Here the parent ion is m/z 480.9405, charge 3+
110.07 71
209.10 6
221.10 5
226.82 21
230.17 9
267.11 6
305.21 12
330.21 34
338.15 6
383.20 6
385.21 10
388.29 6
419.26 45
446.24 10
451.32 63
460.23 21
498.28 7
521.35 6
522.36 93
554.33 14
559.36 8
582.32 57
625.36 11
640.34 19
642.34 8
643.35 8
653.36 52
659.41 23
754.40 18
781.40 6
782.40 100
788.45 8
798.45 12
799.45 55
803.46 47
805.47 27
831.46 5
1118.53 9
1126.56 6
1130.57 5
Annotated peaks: 110.07 = imm. H, 209.10 = int HA, 267.11 = int EH, 305.21 = intact tag, 330.21 = y3^2+, 338.15 = int AEH, 419.26 = b1, 451.32 = y1, 460.23 = b5^2+, 522.36 = y2, 554.33 = a2, 582.32 = b2, 625.36 = a3, 653.36 = b3, 659.41 = y3, 754.40 = a4, 782.40 = b4, 788.45 = y4
Peptide matches:
#1 [TMTpro]-NYAEHAK[TMTpro], 0.99
Mods: a TMTpro tag on the N-terminus and a TMTpro tag on K7 | Molecular formula: C52[13C]14H103N13[15N]4O18 | Bond coverage: 6 of 6 | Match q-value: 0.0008 | From protein: Fumarylacetoacetase-like C-terminal domain-containing protein (Bd1253, Q6MNK0) | Protein positions: 11-17 | Neutral mass: 1439.800 Da | Order not fixed by the main ion series: none

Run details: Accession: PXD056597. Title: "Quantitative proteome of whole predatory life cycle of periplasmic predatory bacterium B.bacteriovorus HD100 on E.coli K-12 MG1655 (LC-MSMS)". Sample organism: Bdellovibrio bacteriovorus HD100. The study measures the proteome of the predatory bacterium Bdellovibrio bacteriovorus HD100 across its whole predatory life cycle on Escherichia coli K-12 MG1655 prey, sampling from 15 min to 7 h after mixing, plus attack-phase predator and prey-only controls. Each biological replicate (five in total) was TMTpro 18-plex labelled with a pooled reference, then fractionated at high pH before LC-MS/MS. Sample conditions: strain: HD100 and K-12 MG1655; material: cell pellet; genotype: wild type; medium: Ca/HEPES buffer. The sample was digested using trypsin. These spectra were measured on Orbitrap Fusion Lumos.